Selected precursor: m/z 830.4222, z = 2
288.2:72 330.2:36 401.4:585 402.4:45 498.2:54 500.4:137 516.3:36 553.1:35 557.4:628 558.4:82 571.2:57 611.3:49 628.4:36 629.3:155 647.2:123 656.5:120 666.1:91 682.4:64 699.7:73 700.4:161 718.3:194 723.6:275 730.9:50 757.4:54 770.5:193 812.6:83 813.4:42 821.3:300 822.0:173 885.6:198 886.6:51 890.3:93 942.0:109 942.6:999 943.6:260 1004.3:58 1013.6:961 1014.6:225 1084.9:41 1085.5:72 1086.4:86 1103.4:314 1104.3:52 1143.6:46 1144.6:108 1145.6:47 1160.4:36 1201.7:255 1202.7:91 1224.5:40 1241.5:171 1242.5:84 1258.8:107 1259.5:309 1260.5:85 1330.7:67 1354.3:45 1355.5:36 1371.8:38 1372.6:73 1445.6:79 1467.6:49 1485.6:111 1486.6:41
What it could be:
- TLDEGMAGDNVGVLLR | high, 99%
PTMs: none
Theoretical neutral mass: 1658.8298 Da
Mass error: +0.0 ppm
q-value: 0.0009
Protein match: Elongation factor Tu (tuf, B1XI63)
Residues: 275-290
Observed mass: 1658.830 Da
Peak assignments:
y2: 288.2
y3: 401.4
y4: 500.4
y5: 557.4
y6: 656.5
y7: 770.5
y8: 885.6
y9: 942.6
y10: 1013.6
y11: 1144.6
y12: 1201.7
y13: 1330.7
y13^2: 666.1
y14: 1445.6
y14^2: 723.6
b3: 330.2
b5: 516.3
b6: 647.2
b7: 718.3
b9: 890.3
b10: 1004.3
b11: 1103.4
b12: 1160.4
b13: 1259.5
b14: 1372.6
b5-H2O: 498.2
b6-H2O: 629.3
b7-H2O: 700.4
b8-H2O: 757.4
b11-H2O: 1085.5
b11-NH3: 1086.4
b13-H2O: 1241.5
precursor-H2O^2: 821.3
y3+i: 402.4
y5+i: 558.4
y8+i: 886.6
y9+i: 943.6
y10+i: 1014.6
b11+i: 1104.3
y11+i: 1145.6
y12+i: 1202.7
b13+i: 1260.5

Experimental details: The study covers Synechococcus sp. and Picosynechococcus sp. PCC 7002. The protein sample was treated with trypsin for digestion. Instrument for these spectra: Q Exactive HF-X. Fragment masses are of low resolution, good to about 0.5 m/z.